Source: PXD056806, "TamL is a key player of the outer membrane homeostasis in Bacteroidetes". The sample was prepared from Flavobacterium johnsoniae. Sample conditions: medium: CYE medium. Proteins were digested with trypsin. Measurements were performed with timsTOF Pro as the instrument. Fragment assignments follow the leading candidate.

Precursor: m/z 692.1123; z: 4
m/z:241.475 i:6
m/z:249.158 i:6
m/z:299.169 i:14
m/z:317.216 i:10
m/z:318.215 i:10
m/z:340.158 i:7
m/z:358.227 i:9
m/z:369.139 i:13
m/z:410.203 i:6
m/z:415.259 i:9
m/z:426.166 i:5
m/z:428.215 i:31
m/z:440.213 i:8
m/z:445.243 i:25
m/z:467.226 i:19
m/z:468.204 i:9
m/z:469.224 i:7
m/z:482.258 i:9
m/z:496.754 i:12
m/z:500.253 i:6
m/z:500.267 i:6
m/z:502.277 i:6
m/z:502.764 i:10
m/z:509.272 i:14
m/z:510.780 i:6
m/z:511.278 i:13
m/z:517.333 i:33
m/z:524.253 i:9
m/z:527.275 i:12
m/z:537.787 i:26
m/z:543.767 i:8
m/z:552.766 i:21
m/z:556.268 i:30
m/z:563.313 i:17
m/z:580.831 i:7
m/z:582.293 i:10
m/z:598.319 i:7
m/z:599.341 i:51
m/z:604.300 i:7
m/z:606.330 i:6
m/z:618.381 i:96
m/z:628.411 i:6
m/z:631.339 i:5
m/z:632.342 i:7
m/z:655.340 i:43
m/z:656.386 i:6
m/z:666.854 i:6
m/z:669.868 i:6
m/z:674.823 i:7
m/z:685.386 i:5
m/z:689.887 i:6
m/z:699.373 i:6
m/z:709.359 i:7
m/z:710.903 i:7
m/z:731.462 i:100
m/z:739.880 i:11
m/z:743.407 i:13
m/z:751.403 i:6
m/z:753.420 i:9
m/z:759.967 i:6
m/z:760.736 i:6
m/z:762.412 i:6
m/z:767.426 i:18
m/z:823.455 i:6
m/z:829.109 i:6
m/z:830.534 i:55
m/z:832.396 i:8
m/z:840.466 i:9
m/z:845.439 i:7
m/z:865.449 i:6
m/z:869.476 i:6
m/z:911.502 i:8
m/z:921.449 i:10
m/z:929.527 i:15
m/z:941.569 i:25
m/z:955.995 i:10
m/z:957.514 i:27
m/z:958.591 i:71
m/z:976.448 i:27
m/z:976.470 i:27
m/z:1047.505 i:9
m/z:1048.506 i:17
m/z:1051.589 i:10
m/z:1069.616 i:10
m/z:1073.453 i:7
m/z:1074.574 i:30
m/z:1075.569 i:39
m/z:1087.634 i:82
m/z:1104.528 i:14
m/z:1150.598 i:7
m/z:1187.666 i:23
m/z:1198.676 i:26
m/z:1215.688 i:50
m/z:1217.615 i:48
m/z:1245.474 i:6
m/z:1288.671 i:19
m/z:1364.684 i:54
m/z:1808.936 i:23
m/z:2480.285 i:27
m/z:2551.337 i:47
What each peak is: 976.470 (y9+), 1047.505 (y10+), 524.253 (y10++), 1104.528 (y11+), 552.766 (y11++), 1217.615 (y12+), 1364.684 (y13+), 1808.936 (y17+), 760.736 (y21+++), 2480.285 (y23+), 2551.337 (y24+), 957.514 (b9+), 563.313 (b11++), 1288.671 (b12+), 543.767 (y11-H2O++), 929.527 (a9+), 299.169 (internal LGAG), 445.243 (internal PAYI)
What it could be:
1. DVAISRPFAPAYIFLGAGAENSNKEK (good)
Modified residues: none
Calculated monoisotopic mass: 2764.4184 Da
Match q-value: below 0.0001
Organism: Flavobacterium johnsoniae
Neutral mass: 2764.420 Da